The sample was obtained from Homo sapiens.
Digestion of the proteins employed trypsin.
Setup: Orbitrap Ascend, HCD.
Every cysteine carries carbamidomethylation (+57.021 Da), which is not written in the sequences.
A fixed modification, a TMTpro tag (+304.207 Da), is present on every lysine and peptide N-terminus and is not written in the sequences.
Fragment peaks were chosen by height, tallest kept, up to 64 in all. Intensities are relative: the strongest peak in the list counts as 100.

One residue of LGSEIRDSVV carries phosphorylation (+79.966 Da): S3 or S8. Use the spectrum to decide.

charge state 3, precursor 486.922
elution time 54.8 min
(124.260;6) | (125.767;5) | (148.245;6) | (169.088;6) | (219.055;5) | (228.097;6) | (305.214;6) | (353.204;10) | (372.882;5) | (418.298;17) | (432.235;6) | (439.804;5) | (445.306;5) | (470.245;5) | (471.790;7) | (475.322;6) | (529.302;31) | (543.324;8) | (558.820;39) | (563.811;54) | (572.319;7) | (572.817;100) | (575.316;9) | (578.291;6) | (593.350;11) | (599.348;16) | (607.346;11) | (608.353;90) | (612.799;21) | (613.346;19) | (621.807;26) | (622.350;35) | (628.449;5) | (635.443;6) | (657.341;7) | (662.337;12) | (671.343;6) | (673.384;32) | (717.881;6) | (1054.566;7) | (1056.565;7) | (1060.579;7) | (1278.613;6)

It is on S3, making the peptide LGS[+79.9663]EIRDSVV. S3 accounts for y5 at 575.316 and b7^2+ at 578.291, which S8 cannot do.

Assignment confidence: 99%
Ions assigned: 575.316 = y5; 418.298 = b1; 475.322 = b2; 578.291 = b7^2+; 621.807 = b8^2+; 671.343 = b9^2+; 673.384 = b4-H3PO4; 471.790 = b6-H3PO4^2+; 529.302 = b7-H3PO4^2+; 572.817 = b8-H3PO4^2+; 612.799 = b8-H2O^2+; 622.350 = b9-H3PO4^2+; 662.337 = b9-H2O^2+; 305.214 = cleaved tag